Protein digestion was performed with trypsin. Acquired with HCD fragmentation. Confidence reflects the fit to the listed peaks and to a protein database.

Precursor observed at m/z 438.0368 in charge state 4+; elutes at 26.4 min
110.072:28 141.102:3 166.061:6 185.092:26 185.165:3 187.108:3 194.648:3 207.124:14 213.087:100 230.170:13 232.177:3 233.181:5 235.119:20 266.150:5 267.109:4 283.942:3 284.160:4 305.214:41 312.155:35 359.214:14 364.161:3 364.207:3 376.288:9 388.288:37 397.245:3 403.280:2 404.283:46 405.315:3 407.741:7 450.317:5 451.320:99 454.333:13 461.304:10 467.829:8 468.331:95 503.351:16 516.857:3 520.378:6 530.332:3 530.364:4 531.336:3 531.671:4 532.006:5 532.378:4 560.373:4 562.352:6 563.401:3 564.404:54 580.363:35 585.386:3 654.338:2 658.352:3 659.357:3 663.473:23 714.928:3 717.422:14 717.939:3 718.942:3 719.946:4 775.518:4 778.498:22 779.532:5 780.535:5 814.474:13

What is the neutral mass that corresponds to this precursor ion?
Evaluating 4 × (m/z − 1.00728) gives 1748.118 Da.

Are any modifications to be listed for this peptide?
Yes, specifically a TMTpro tag on the N-terminus, a TMTpro tag on K3 and a TMTpro tag on K7.

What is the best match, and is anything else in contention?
{"[TMTpro]-VVK[TMTpro]PHEK[TMTpro]": "almost certain"}

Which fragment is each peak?
immonium H 110.07
int PH-CO 207.12
int PH 235.12
int HE 267.11
intact tag 305.21
y3^2 359.21
int PHE 364.16
a1 376.29
b1 404.28
y4^2 407.74
y1 451.32
b3^2 468.33
b2 503.35
b4^2 516.86
int K[TMTpro]P 530.36
int VK[TMTpro] 532.38
y2-H2O 562.35
y2 580.36
b5^2 585.39
y3 717.42
y4 814.47

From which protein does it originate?
Polymerase acidic protein (PA, A0A8F9WB49, Influenza A), residues 322 to 328.

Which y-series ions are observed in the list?
y1, y2, y3 and y4.